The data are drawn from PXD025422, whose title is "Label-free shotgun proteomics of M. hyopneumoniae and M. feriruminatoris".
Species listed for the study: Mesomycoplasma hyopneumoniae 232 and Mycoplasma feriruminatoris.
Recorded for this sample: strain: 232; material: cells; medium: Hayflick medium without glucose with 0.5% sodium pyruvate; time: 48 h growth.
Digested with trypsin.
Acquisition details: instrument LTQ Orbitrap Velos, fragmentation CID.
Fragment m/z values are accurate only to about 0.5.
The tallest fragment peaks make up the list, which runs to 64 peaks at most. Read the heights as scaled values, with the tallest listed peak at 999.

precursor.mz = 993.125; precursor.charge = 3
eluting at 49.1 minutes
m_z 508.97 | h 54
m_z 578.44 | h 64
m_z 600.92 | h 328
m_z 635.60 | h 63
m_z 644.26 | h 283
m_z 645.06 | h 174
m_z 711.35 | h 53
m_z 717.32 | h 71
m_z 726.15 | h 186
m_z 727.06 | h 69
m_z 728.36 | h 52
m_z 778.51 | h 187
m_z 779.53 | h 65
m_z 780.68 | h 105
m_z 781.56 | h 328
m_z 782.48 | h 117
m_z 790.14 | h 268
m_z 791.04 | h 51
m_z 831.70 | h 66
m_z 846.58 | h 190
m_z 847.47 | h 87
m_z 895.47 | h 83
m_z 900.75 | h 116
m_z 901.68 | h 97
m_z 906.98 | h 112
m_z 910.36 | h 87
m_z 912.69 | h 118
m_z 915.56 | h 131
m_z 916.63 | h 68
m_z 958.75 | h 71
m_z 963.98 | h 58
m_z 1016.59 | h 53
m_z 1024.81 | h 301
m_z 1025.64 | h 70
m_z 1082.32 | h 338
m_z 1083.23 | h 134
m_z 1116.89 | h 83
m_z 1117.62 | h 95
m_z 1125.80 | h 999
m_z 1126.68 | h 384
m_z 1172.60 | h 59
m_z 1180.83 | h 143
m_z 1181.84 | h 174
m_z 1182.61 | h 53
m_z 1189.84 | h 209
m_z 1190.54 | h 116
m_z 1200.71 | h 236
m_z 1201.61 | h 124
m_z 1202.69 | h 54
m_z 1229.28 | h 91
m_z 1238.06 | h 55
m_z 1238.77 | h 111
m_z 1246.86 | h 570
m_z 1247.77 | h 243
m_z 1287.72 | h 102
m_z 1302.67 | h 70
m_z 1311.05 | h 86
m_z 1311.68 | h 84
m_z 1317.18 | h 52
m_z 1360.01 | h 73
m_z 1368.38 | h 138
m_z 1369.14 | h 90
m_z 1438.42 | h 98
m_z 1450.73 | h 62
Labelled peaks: y(5) = 578.44, y(7) +SL = 778.51, y(8) +H = 915.56, y(9) +T = 1016.59, y(9)²⁺ = 508.97, y(11) +PS = 1200.71, y(11)²⁺ = 600.92, y(12) +S = 1287.72, y(13) +Y = 1450.73, y(13)²⁺ = 726.15, y(14)²⁺ +Q = 790.14, y(16)²⁺ +QI = 910.36, y(18)²⁺ +NN = 1024.81, y(19)²⁺ +D = 1082.32, y(20)²⁺ +S = 1125.80, y(21)²⁺ +Q = 1189.84, y(22)²⁺ +N = 1246.86, y(22)³⁺ = 831.70, y(23)²⁺ +E = 1311.05, y(24)²⁺ +N = 1368.38, b(6) = 728.36, y(17)-H2O²⁺ = 958.75, y(21)-H2O²⁺ = 1180.83, b(6)-NH3 = 711.35, y(7) isotope = 779.53, y(8) isotope = 916.63, y(11) isotope = 1201.61
Call: LENENQSDNNQIQYSPSTHSLTTNSR
Conf.: 0.99
Modified residues: none | Monoisotopic mass: 2976.3445 Da | Intensity explained: 54% | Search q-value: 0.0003 | Protein: PB1 domain-containing protein (mhp683, Q5ZZM4) | Residues: 1023-1048 | Neutral mass: 2976.353 Da